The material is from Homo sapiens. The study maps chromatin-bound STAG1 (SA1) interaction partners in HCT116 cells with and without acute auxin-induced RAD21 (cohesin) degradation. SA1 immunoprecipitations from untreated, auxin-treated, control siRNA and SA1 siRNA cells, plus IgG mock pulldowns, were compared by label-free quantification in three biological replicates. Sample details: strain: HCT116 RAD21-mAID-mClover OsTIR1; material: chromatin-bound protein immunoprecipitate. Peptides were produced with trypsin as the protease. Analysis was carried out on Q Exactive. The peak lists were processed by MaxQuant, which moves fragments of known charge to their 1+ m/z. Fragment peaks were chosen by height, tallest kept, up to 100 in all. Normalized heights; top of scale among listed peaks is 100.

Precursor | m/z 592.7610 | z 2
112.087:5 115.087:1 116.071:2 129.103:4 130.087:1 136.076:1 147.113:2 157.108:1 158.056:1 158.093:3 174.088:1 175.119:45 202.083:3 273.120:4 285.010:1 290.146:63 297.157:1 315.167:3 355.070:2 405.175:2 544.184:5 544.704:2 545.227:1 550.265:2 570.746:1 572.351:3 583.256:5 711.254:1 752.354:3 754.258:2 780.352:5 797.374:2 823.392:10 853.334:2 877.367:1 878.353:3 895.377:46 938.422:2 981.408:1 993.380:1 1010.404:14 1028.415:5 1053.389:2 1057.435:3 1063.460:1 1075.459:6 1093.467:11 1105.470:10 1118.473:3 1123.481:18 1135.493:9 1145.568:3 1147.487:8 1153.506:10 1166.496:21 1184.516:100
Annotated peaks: 175.12 y1, 290.15 y2, 405.18 y3, 202.08 b2, 315.17 b3, 780.35 b8, 895.38 b9, 1010.40 b10, 157.11 y1-H2O, 158.09 y1-NH3, 273.12 y2-NH3, 754.26 y7-NH3, 853.33 y8-NH3, 297.16 b3-H2O, 877.37 b9-H2O, 878.35 b9-NH3, 993.38 b10-NH3, 174.09 a2, 752.35 a8, 1184.52 parent, 112.09 imm R-NH3
Best candidate: NSLVTGGEDDR plus a sodium ion in place of a proton (+21.982 Da), site not determined 90%
Precursor neutral mass: 1183.507 Da